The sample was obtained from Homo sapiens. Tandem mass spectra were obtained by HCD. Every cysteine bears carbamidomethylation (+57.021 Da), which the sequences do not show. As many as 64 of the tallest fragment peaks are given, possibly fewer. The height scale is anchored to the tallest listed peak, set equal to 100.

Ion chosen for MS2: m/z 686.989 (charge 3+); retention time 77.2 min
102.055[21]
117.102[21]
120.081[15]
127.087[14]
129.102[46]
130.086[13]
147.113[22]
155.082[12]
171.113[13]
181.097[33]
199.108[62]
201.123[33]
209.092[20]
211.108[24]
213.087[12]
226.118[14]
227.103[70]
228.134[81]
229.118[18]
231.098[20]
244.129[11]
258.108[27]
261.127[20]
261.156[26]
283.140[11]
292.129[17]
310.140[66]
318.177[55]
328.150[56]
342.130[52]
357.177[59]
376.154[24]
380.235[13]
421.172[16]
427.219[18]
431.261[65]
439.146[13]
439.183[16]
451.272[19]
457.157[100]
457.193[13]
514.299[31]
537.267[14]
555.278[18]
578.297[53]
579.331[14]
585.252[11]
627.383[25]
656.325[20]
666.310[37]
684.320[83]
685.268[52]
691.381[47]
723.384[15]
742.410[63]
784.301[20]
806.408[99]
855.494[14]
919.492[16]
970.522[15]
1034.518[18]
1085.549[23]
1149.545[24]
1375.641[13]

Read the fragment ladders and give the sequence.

Precursor neutral mass is 2057.945 Da (m/z 686.989, charge state 3+).

y series, reading in from the C-terminus, initial value water plus a proton (19.018):
y1 147.113: +128.095 = K
y2 261.156: +114.043 = N
y3 318.177: +57.021 = G
y4 431.261: +113.084 = L/I
y5 578.297: +147.036 = M(+15.99)
y6 691.381: +113.084 = L/I
y7 806.408: +115.027 = D
y8 919.492: +113.084 = L/I
y9 1034.518: +115.026 = D
y10 1149.545: +115.027 = D
y12 1375.641: +226.096 = a gap that may be E + P (this step gives no order)
Delta (MH+ - last y): 683.31 = a gap, not read here

b series | from N-terminus | start H+ (1.007):
b2 228.134: +227.127 = a gap that may be A + R, or L/I + N, or Q + V (this step gives no order)
b3 357.177: +129.043 = E
b5 555.278: +198.101 = a gap that may be P + T (this step gives no order)
b6 684.320: +129.042 = E

From these steps alone: (227.127 Da)E(198.101 Da)E(226.096 Da)DDLDLM(ox)LGNK. Leu and Ile weigh the same, so both are written L.

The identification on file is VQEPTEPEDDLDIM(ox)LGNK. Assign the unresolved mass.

Gap 227.127 -> VQ (227.127)
Gap 198.101 -> PT (198.100)
Gap 226.096 -> PE (226.095)
The peptide's calculated mass is 2057.946 Da.

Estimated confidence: 99%
Fragment matches:
- 147.11: y1 +K
- 261.16: y2 +N
- 318.18: y3 +G
- 431.26: y4 +L
- 578.30: y5 +M(ox)
- 691.38: y6 +I
- 806.41: y7 +D
- 919.49: y8 +L
- 1034.52: y9 +D
- 1149.55: y10 +D
- 1375.64: y12 +PE
- 228.13: b2 +VQ
- 357.18: b3 +E
- 555.28: b5 +PT
- 684.32: b6 +E
- 129.10: y1-18
- 130.09: y1-17
- 244.13: y2-17
- 514.30: y5-64
- 627.38: y6-64
- 742.41: y7-64
- 855.49: y8-64
- 970.52: y9-64
- 1085.55: y10-64
- 211.11: b2-17
- 537.27: b5-18
- 666.31: b6-18
- 656.33: a6
- 310.14: internal-EPT-18
- 328.15: internal-EPT
- 342.13: internal-PED
- 376.15: internal-DIM(ox)
- 457.16: internal-PEDD
- 457.19: internal-EPTE
- 685.27: internal-PEDDLD
- 102.06: imm. E